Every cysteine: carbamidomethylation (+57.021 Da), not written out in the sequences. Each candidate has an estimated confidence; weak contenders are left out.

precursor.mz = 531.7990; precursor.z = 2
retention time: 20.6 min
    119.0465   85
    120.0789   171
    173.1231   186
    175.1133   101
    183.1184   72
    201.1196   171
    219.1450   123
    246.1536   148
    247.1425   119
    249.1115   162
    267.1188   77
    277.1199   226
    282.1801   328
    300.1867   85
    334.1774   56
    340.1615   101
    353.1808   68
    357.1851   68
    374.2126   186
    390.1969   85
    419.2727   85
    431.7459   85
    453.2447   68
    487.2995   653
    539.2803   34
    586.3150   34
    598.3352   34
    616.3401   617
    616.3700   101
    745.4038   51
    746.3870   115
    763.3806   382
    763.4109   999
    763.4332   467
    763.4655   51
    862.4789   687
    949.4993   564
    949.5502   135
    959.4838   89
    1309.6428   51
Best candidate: LSVFELQAR
Confidence in the match: 99%
Lower-ranked matches: none in contention
Mods: none
Calculated mass: 1061.5869 Da
Bonds covered: 7 of 8
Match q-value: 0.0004
Precursor neutral mass: 1061.583 Da
Peak labels:
    119.0465   85 unknown
    120.0789   171 immonium F
    173.1231   186 unknown
    175.1133   101 unknown
    183.1184   72 unknown
    201.1196   171 b2
    219.1450   123 unknown
    246.1536   148 y2
    247.1425   119 int VF
    249.1115   162 unknown
    267.1188   77 unknown
    277.1199   226 int FE
    282.1801   328 b3-H2O
    300.1867   85 b3
    334.1774   56 int SVF
    340.1615   101 unknown
    353.1808   68 unknown
    357.1851   68 y3-NH3
    374.2126   186 y3
    390.1969   85 unknown
    419.2727   85 unknown
    431.7459   85 y7++
    453.2447   68 unknown
    487.2995   653 y4
    539.2803   34 unknown
    586.3150   34 unknown
    598.3352   34 y5-H2O
    616.3401   617 y5
    616.3700   101 unknown
    745.4038   51 y6-H2O
    746.3870   115 y6-NH3
    763.3806   382 unknown
    763.4109   999 y6
    763.4332   467 unknown
    763.4655   51 unknown
    862.4789   687 y7
    949.4993   564 y8
    949.5502   135 unknown
    959.4838   89 unknown
    1309.6428   51 unknown

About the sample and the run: Recorded for this sample: organism: Mycobacterium bovis BCG; medium: Sauton medium; extract: SDS-PAGE gel band, in-gel trypsin digest. The proteins were cleaved with trypsin. Mass spectrometer: TripleTOF 5600.